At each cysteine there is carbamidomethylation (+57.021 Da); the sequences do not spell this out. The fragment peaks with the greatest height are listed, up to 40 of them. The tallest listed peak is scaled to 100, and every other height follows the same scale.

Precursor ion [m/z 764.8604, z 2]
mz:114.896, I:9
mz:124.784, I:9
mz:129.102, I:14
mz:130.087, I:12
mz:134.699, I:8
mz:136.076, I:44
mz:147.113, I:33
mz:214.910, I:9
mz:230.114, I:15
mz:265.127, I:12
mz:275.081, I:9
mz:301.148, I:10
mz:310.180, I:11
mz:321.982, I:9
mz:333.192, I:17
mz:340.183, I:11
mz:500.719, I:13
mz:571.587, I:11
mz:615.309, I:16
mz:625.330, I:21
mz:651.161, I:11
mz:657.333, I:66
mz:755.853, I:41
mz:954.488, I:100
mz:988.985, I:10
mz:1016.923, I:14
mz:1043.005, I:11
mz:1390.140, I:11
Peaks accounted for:
y1 147.113
y2 310.180
y5 615.309
y8 954.488
b2 230.114
b3 301.148
y1-H2O 129.102
y1-NH3 130.087
parent-H2O²⁺ 755.853
int. CN 275.081
int. PEI 340.183
imm(Y) 136.076
Interpretation: QTACNPEIAYAYK, probability 99%
Modified residues: only the fixed ones
Chemical formula: C67H101N17O22S
Precursor mass error: +2.3 ppm
Intensity explained: 57%
Protein match: Complement C5 (C5, F7GHV1)
Residues: 1550-1562
Observed mass: 1527.706 Da
Stretches of unproven order: Q1-T2, C4-N5, P6-I8, A9-A11

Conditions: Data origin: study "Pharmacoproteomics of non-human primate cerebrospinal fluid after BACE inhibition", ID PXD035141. The sample was sourced from Macaca mulatta. Experimental condition: material: cerebrospinal fluid. Proteolysis was carried out with trypsin. Fragment spectra were generated by HCD and measured on Q Exactive.